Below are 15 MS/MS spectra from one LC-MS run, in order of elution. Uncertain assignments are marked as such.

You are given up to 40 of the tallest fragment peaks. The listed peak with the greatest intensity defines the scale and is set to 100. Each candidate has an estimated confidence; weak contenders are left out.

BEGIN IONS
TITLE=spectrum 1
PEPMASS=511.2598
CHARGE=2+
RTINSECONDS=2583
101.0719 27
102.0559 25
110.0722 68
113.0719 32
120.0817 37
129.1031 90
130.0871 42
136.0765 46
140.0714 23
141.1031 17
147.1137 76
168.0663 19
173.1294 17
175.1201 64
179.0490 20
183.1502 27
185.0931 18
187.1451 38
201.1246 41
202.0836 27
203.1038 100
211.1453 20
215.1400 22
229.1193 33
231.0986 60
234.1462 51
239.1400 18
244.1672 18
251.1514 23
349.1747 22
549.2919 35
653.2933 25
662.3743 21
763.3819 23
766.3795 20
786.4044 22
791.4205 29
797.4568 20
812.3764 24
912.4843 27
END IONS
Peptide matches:
1. TEELSLDSK, 99%
Labelled peaks:
203.10,a2
129.10,y1-H2O
147.11,y1
231.10,b2
234.15,y2
130.09,y1-NH3
549.29,y5
791.42,y7
102.06,Imm-E
349.17,y3
662.37,y6

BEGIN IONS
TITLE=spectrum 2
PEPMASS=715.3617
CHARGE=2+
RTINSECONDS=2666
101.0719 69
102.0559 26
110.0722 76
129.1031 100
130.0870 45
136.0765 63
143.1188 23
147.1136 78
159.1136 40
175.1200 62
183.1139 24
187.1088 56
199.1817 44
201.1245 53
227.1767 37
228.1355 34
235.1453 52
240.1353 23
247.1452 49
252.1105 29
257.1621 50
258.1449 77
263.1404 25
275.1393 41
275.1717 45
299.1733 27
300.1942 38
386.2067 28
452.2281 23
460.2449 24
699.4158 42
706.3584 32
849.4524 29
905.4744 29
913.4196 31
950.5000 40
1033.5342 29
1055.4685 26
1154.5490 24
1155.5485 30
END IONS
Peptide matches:
1. EVNHTFANLEQK, 90%
Labelled peaks:
129.10,y1-H2O
147.11,y1
258.14,y2-NH3
110.07,Imm-H
101.07,Imm-Q
201.12,a2
257.16,y2-H2O
130.09,y1-NH3
275.17,y2
950.50,y8
706.36,prec-H2O^2+
913.42,b8
1155.55,b10
849.45,y7
386.21,y3-H2O
299.17,int ANL
102.06,a1
452.23,int VNHT

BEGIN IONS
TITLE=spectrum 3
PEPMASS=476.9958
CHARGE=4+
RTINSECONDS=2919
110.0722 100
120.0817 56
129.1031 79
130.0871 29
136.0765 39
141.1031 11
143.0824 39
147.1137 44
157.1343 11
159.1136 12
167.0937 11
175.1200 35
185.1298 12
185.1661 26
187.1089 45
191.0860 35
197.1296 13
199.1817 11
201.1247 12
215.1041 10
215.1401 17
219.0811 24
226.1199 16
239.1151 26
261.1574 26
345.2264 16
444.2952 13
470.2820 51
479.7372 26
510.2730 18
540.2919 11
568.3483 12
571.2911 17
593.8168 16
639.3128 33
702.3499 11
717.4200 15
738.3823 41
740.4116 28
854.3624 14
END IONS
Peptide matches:
1. VLTHSTATDGTHIFYNK, 60%
2. other, 40%
Labelled peaks:
110.07,Imm-H
129.10,y1-H2O
120.08,Imm-F
147.11,y1
136.08,Imm-Y
130.09,y1-NH3
185.17,a2
261.16,y2
571.29,y4

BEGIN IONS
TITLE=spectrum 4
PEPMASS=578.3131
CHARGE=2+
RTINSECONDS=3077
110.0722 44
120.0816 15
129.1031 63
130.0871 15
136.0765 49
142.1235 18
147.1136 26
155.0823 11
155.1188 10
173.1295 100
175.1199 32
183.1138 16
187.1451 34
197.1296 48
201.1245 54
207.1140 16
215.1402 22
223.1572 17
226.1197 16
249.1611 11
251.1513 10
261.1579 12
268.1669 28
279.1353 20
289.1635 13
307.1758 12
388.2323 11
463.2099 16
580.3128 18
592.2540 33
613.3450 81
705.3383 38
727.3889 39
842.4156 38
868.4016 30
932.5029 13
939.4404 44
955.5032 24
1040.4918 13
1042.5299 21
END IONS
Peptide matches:
1. LSLDNPQVNR, 99%
Labelled peaks:
173.13,a2
613.35,y5
201.12,b2
727.39,y6
842.42,y7
175.12,y1
955.50,y8
1042.53,y9
183.11,b2-H2O
289.16,y2
307.18,y5^2+
388.23,y3
Likely also present: LTAYLEQC[+57.0215]R (2+, m/z 577.29): b2 215.14, y3 463.21, y4 592.25, y5 705.34, y6 868.40, y7 939.44, y8 1040.49

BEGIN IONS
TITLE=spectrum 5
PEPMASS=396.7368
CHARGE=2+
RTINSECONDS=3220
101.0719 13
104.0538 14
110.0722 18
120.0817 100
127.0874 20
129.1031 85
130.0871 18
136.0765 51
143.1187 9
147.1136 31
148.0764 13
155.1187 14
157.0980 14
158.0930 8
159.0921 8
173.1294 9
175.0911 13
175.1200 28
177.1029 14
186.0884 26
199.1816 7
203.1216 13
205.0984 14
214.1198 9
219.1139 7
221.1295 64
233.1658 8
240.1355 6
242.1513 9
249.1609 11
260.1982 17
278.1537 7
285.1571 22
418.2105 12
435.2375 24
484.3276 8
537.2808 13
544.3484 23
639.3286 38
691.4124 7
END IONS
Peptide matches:
1. TFANVLK, 98%
Labelled peaks:
120.08,Imm-F
129.10,y1-H2O
221.13,a2
147.11,y1
544.35,y5
285.16,int ANV
130.09,y1-NH3
260.20,y2
691.41,y6

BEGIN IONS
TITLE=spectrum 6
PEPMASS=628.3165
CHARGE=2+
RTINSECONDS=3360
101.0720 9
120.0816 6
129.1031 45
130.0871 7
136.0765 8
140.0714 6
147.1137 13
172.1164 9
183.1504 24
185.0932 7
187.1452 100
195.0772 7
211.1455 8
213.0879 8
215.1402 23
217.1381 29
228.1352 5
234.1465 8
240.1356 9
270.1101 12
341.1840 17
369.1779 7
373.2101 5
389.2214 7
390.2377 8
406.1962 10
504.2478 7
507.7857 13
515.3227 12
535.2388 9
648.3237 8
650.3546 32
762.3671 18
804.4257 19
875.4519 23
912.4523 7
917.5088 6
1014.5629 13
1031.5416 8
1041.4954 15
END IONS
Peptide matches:
1. TIEFDPYKDK, 99%
Labelled peaks:
187.15,a2
129.10,y1-H2O
650.35,y5
215.14,b2
1041.50,y8
147.11,y1
136.08,Imm-Y
390.24,y3
130.09,y1-NH3
389.22,int PYK
912.45,y7
504.25,int DPYK
120.08,Imm-F
373.21,y3-NH3

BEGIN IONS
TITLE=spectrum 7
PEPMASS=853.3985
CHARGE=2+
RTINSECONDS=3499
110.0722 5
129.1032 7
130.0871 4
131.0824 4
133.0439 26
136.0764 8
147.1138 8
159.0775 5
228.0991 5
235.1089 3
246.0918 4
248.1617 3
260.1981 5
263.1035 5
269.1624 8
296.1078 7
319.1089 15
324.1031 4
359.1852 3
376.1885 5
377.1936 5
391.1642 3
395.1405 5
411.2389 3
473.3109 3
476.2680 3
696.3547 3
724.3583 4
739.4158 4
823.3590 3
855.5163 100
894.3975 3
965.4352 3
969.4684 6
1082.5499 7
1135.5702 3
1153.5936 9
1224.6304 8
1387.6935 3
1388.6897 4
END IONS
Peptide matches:
1. SAC[+57.0215]YAALDDHENVIK, 99%
Labelled peaks:
133.04,Imm-C(cam)
319.11,b3
1153.59,y10
147.11,y1
1224.63,y11
136.08,Imm-Y
1082.55,y9
129.10,y1-H2O
969.47,y8
395.14,int AC[+57.0215]Y
110.07,Imm-H
260.20,y2
159.08,b2
739.42,y6
131.08,a2
130.09,y1-NH3
1388.69,y12 13C
1387.69,y12
473.31,y4

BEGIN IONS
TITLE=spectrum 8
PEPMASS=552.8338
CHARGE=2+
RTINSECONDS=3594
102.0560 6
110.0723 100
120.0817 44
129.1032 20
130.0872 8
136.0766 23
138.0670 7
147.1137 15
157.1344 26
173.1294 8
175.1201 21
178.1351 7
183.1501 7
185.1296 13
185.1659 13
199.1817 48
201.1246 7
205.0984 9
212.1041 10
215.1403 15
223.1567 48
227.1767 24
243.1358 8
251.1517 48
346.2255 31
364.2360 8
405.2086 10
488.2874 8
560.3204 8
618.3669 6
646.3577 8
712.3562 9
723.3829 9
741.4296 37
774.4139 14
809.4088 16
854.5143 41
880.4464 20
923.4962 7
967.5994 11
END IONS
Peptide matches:
1. HLLPEVIQR, 99%
Labelled peaks:
110.07,Imm-H
251.15,b2
199.18,int LL-CO
223.16,a2
854.51,y7
741.43,y6
346.23,b3-H2O
227.18,int LL
175.12,y1
967.60,y8
364.24,b3
102.06,Imm-E

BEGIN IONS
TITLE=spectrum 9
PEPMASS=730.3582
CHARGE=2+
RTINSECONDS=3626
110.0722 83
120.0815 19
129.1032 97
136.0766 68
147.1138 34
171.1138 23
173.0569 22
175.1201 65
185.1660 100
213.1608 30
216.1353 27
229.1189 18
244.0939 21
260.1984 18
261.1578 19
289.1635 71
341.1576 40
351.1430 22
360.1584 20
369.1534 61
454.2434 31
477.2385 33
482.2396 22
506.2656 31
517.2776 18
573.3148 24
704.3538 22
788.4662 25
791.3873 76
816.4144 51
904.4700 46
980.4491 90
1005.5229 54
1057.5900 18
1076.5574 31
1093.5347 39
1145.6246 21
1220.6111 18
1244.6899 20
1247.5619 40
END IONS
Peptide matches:
1. VIGEMNPIESENK, 90%
Labelled peaks:
185.17,a2
129.10,y1-H2O
816.41,y7
1247.56,y11
147.11,y1
477.24,y4
213.16,b2
261.16,y2

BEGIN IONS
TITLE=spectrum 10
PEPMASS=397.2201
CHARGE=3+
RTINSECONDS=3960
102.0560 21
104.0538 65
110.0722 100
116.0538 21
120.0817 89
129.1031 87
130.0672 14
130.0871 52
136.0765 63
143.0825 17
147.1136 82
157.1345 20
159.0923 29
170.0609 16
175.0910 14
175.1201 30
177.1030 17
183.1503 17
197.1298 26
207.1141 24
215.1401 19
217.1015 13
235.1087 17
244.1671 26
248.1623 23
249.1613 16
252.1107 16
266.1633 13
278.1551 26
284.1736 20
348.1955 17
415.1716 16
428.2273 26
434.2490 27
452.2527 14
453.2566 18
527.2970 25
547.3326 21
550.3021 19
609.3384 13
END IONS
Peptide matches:
1. MAYLAIVGSHK, 90%
Labelled peaks:
110.07,Imm-H
129.10,y1-H2O
147.11,y1
104.05,Imm-M
136.08,Imm-Y
130.09,y1-NH3
428.23,y4
527.30,y5
284.17,y2
177.10,y3-H2O^2+
175.09,a2
266.16,y2-H2O

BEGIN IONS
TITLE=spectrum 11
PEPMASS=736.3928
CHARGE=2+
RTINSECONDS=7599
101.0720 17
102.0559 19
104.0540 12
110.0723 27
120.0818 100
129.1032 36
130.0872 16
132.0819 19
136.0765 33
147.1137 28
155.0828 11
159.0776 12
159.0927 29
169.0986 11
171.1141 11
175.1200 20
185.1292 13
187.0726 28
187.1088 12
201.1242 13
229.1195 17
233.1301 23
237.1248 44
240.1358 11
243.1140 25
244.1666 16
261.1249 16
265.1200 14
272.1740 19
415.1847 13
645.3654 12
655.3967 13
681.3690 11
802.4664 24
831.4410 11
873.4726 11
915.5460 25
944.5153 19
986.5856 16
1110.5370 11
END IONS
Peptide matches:
1. GELDIAVEEAANLK, 90%
Labelled peaks:
129.10,y1-H2O
187.07,b2
147.11,y1
944.52,y9
102.06,Imm-E
130.09,y1-NH3
415.18,b4
645.37,y6
159.08,a2
873.47,y8
Likely also present: EEGPAALFNGIVPR (2+, m/z 735.39): y1 175.12, y2 272.17, y6 655.40, y7 802.47, y8 915.55, y9 986.59

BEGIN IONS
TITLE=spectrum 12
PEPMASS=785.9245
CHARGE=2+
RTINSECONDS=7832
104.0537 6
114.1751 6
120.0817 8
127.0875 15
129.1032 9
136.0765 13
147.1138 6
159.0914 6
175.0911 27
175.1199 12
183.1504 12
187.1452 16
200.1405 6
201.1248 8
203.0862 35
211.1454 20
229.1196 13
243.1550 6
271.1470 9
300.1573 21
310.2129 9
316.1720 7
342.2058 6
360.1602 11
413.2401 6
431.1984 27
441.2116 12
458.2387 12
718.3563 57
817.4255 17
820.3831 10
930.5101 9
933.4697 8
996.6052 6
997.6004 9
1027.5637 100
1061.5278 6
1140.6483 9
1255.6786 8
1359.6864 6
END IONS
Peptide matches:
1. AMLDLPIVPYPGER, 99%
Labelled peaks:
1027.56,y9
718.36,y6
203.09,b2
175.09,a2
431.20,b4
211.15,int LP
817.43,y7
136.08,Imm-Y
229.12,int LD
441.21,y4-NH3
183.15,int LP-CO
175.12,y1
458.24,y4
360.16,int MLD
1140.65,y10
310.21,int PIV
930.51,y8
201.12,int LD-CO
1255.68,y11
316.17,b3
342.21,int LDL
104.05,Imm-M

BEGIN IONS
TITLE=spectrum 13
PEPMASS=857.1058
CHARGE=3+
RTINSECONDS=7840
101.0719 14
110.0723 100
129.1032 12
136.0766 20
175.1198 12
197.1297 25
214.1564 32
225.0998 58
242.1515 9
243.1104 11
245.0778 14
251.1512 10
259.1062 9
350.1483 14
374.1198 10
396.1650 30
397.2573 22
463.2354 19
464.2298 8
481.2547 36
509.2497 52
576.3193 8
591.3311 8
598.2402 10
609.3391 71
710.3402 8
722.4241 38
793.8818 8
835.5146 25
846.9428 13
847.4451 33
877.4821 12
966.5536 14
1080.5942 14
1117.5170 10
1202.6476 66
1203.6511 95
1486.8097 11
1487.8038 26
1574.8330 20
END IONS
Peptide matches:
1. QLDEELKDYLNQNMILPDHLK, 90%
Labelled peaks:
110.07,Imm-H
609.34,y5
722.42,y6
214.16,a2
835.51,y7
397.26,y3
136.08,Imm-Y
463.24,int LPDH
245.08,int DE
1080.59,y9
101.07,a1
966.55,y8
350.15,int PDH
129.10,y1-H2O
243.11,int NQ
598.24,b5-NH3
1117.52,b9-NH3
251.15,int HL
374.12,int DEE
242.15,b2
591.33,y5-H2O
710.34,b6-H2O
793.88,b13-NH3^2+
Likely also present: HSGNIPLDEIFEIAR (2+, m/z 855.95): y1 175.12, b2 225.10, b4 396.17, b5 509.25, y7 877.48, y10 1202.65

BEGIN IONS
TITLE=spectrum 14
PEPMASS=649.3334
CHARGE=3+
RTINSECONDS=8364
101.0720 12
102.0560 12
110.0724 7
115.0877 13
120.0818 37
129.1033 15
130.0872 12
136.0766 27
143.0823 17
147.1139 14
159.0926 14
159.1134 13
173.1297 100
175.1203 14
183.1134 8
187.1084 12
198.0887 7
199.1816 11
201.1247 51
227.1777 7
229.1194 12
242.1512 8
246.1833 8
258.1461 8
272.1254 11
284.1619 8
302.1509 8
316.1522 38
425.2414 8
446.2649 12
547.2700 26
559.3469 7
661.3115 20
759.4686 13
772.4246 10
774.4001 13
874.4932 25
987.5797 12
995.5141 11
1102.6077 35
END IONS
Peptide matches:
1. STIWQLQDSILNPSGMR, 90%
Labelled peaks:
547.27,y5
661.31,y6
175.12,y1
159.09,Imm-W
774.40,y7
101.07,Imm-Q
284.16,b3-H2O

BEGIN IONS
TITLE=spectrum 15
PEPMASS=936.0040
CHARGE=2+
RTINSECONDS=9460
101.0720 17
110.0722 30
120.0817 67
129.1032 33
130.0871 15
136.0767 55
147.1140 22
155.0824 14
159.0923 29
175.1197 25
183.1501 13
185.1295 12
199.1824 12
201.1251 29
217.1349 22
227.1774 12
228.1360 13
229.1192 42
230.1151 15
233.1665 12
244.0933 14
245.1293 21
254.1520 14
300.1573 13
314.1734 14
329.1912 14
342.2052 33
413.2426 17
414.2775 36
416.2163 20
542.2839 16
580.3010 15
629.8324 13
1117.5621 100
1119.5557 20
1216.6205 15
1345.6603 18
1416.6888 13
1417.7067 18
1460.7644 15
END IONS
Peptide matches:
1. LDLLAEVPNWNNFAVR, 90%
Labelled peaks:
1117.56,y9
120.08,Imm-F
229.12,b2
342.21,b3
159.09,Imm-W
201.13,a2
175.12,y1
1345.66,y11
413.24,int DLLA
1216.62,y10
314.17,int LAE
1416.69,y12
300.16,int AEV
227.18,int LL
185.13,int LA
199.18,int LL-CO

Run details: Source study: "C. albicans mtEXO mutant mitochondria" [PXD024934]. Taxonomy: Candida albicans. Recorded for this sample: material: isolated mitochondria; extract: FASP trypsin digest. Protein cleavage by trypsin. The mass spectrometer used was LTQ Orbitrap Elite, with HCD as the fragmentation method.